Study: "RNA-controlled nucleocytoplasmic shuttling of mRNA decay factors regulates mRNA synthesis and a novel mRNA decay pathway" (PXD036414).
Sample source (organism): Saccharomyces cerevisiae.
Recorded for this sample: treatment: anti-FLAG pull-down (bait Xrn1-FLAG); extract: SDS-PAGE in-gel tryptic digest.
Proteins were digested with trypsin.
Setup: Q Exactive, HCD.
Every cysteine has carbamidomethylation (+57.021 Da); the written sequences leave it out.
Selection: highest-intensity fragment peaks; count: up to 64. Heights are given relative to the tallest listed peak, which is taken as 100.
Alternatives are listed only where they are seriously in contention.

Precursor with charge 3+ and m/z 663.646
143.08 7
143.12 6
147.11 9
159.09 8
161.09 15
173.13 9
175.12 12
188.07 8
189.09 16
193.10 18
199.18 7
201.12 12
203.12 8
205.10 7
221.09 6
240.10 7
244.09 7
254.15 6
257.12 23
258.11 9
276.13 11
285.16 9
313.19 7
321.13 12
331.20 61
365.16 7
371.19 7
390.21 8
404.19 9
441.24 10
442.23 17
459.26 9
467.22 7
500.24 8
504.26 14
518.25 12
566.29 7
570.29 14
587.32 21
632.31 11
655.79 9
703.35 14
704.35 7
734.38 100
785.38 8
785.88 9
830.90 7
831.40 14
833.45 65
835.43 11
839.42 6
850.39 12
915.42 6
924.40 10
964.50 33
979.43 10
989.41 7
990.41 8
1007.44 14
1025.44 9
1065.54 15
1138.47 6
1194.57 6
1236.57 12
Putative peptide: TSSLEYNETMVFQQPSK, 0.99
Molecular formula: C86H133N21O31S
From protein: 5'-3' exoribonuclease 1 (XRN1, P22147)
Protein positions: 747-763
Termini: one end was not made by the enzyme
Order not fixed by the main ion series: T1-S2, S3-E8, P15-S16
Matched peaks: y6+ 734.38, y7+ 833.45, y3+ 331.20, y8+ 964.50, internal-QQ 257.12, y5+ 587.32, y4-NH3+ 442.23, b2+ 189.09, a2+ 161.09, y9+ 1065.54, b9-H2O+ 1007.44, y5-NH3+ 570.29, internal-SL 201.12, internal-FQ 276.13, y4-H2O+ 441.24, b8+ 924.40, y5-H2O++ 285.16, b9+ 1025.44, y4+ 459.26, y1+ 147.11, b3-H2O+ 258.11, internal-SL-CO 173.13, internal-FQQ 404.19, b5-H2O+ 500.24, internal-NE 244.09, y3-H2O+ 313.19, b4-H2O+ 371.19, b10-H2O+ 1138.47